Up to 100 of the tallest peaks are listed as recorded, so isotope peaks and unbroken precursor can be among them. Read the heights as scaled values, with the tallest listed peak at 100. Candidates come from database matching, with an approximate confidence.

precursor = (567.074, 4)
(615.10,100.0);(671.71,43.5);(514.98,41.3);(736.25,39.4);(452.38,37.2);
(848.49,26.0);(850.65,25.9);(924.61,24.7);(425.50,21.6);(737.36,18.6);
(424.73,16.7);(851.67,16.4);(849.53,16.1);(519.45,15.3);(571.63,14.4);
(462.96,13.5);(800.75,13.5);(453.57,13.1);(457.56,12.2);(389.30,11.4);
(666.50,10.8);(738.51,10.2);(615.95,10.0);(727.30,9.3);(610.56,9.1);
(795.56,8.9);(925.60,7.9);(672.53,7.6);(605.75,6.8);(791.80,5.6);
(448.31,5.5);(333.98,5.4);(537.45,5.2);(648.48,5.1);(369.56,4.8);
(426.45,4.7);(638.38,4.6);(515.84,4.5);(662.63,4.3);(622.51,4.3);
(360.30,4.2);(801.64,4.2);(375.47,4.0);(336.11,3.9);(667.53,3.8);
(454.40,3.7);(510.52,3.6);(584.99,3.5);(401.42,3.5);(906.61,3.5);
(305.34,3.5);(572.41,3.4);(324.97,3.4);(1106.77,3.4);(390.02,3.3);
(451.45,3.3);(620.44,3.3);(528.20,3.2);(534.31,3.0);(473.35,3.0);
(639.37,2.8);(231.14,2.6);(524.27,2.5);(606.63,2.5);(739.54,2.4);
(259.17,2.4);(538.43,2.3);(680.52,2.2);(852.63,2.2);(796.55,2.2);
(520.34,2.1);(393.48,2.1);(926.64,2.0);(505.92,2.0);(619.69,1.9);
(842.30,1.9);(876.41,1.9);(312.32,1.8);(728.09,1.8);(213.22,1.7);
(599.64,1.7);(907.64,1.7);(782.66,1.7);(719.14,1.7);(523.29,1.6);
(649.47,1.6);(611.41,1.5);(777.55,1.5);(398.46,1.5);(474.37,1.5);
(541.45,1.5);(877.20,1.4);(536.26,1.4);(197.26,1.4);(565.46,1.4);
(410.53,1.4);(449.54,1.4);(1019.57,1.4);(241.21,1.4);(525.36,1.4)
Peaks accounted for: 401.42 [y3], 457.56 [y7++], 514.98 [y8++], 571.63 [y9++], 615.10 [y10++], 671.71 [y11++], 736.25 [y12++], 800.75 [y13++], 452.38 [b1], 666.50 [b3], 795.56 [b4], 924.61 [b5], 462.96 [b5++], 519.45 [b6++], 648.48 [b3-H2O], 906.61 [b5-H2O], 1106.77 [b7-H2O], 610.56 [b8-H2O++], 537.45 [a2], 453.57 [b1 iso1], 649.47 [b3-H2O iso1], 667.53 [b3 iso1], 796.55 [b4 iso1], 907.64 [b5-H2O iso1], 925.60 [b5 iso1]
Likeliest peptide: [+304.2054]-FLTEELSLDQDRIIIR
Certainty: 99%
Other contenders: none close
PTMs: an iTRAQ 8-plex tag on the N-terminus | Molecular formula: C94[13C]7H169N26[15N]O31 | Cleavages seen: 9 of 15 | Protein match: D-dopachrome decarboxylase (Ddt, P80254) | Precursor neutral mass: 2264.267 Da | Order taken from the database: L2-T3, Q10-I13, I14-R16

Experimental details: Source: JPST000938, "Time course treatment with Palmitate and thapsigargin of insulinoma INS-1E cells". The sample was sourced from Rattus rattus. Sample conditions: material: INS-1E insulinoma cells; strain: INS-1E. Peptides were generated by digestion with trypsin. Spectra from LTQ Orbitrap Velos, fragmentation method CID. Low-resolution MS/MS; allow 0.5 m/z on fragment masses.